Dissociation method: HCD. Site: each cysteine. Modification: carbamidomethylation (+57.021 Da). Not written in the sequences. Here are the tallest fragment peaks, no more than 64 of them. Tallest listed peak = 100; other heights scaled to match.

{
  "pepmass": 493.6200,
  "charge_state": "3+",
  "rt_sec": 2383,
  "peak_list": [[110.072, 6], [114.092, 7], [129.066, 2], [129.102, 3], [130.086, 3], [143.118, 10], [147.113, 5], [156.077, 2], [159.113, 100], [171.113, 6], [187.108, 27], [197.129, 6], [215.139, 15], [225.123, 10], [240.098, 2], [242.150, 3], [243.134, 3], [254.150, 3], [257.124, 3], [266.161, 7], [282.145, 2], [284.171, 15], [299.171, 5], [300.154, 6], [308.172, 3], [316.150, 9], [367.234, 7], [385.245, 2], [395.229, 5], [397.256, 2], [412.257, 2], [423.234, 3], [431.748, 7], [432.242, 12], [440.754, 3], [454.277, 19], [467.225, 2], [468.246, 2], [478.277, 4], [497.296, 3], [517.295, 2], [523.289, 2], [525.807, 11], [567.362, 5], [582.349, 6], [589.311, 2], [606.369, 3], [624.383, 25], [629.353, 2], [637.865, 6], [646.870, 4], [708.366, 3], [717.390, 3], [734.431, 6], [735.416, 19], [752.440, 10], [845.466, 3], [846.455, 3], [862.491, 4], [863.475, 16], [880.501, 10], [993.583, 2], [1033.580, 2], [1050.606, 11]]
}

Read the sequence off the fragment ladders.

Precursor m/z 493.6200 at 3+ works out to 1477.838 Da neutral mass.

y fragments, read from the C-terminus, starting with one water and one proton (19.018):
y1 147.113: +128.095 = K
y2 284.171: +137.058 = H
y3 397.256: +113.085 = L/I
y4 454.277: +57.021 = G
y5 567.362: +113.085 = L/I
y6 624.383: +57.021 = G
y7 752.440: +128.057 = Q
y8 880.501: +128.061 = Q
y9 993.583: +113.082 = L/I
y10 1050.606: +57.023 = G
How far from the last y ion to MH+? 428.24 = a gap (residues unknown)

Start at 1.007 (a proton) and follow the b series from the N-terminus:
b2 187.108: +186.101 = maybe S + V; order not shown
b3 316.150: +129.042 = E

From b 316.150, y 1050.606 and the neutral mass: 113.10 = L/I

Sequence with mass gaps: [gap 186.101]ELGLQQGLGLHK. L stands for leucine or isoleucine, which have the same mass.

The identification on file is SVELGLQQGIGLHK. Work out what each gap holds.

SV weighs 186.100, for the gap of 186.101.
Its calculated mass is 1477.825 Da, and the precursor gives 1477.838.

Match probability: 90%
Identified fragments: 110.072 is Imm-H, 129.102 is y1-H2O, 130.086 is y1-NH3, 143.118 is int. LG-CO, 147.113 is y1, 159.113 is a2, 171.113 is int. LG, 187.108 is b2, 215.139 is int. EL-CO, 225.123 is int. EL-H2O, 242.150 is int. LQ, 243.134 is int. EL, 257.124 is int. QQ, 266.161 is y2-H2O, 282.145 is int. ELG-H2O, 284.171 is y2, 299.171 is int. GLQ, 300.154 is int. ELG, 308.172 is int. GLH, 316.150 is b3, 397.256 is y3, 412.257 is int. LGLQ, 432.242 is y8-NH3²⁺, 440.754 is y8²⁺, 454.277 is y4, 468.246 is b5-H2O, 497.296 is y9²⁺, 517.295 is y10-NH3²⁺, 525.807 is y10²⁺, 567.362 is y5, 582.349 is y11²⁺, 624.383 is y6, 637.865 is y12-H2O²⁺, 646.870 is y12²⁺, 735.416 is y7-NH3, 752.440 is y7, 863.475 is y8-NH3, 880.501 is y8, 993.583 is y9, 1033.580 is y10-NH3, 1050.606 is y10